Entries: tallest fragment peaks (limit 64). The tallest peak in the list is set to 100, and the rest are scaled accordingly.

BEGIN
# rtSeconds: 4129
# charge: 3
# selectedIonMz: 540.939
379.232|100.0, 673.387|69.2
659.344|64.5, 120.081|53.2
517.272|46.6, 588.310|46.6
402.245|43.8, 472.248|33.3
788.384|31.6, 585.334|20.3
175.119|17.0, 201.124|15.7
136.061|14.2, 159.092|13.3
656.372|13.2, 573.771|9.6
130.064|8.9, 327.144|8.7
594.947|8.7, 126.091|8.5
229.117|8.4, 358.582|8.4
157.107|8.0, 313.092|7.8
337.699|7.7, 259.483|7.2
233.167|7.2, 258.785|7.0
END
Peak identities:
175.119	y1+ +R
402.245	y3+ +NL
517.272	y4+ +D
588.310	y5+ +A
659.344	y6+ +A
788.384	y7+ +E
229.117	b2+ +VE
157.107	y1-H2O+
201.124	a2+
120.081	immonium F
159.092	immonium W
Candidate: VEWSAFLEAADNLR - 99%
PTMs: none; Explained intensity: 51%; Cleavages seen: 7 of 13; Organism: Homo sapiens; Measured neutral mass: 1619.795 Da

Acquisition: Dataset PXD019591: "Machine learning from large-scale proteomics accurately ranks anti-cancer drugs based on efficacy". The sample under study is from Homo sapiens. The sample: material: cancer cell line. Digestion: trypsin. The peptides were measured on Q Exactive Plus.